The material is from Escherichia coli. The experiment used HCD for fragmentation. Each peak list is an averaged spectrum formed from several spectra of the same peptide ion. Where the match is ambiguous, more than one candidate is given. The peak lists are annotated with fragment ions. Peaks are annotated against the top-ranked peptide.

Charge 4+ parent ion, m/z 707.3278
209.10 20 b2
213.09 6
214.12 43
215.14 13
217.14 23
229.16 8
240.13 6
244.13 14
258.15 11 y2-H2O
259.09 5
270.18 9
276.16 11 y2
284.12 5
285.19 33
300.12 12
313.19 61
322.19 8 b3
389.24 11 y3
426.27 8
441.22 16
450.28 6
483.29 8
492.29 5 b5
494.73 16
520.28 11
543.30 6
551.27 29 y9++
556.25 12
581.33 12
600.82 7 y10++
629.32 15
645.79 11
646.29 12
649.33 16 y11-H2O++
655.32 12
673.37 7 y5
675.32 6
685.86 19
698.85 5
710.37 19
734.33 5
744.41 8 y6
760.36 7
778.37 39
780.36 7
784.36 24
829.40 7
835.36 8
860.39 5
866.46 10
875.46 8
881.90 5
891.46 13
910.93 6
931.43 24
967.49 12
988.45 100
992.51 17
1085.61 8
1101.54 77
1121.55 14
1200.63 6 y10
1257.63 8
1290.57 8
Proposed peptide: HAIVAITEHMC[Glutathione]DVDELAHFIEK
Match probability: 0.90
Modified residues: glutathionylation on C11
Molecular formula: C121H188N32O40S3
Share of listed intensity explained: 14%
Protein: ATP-dependent 6-phosphofructokinase isozyme 1 (pfkA, P0A796)
Protein positions: 216-237
Protein's organism: Escherichia coli
Residues whose order the peaks leave open: H1-A2, V4-A5, I6-D12, D14-L16, H18-F19, E21-K22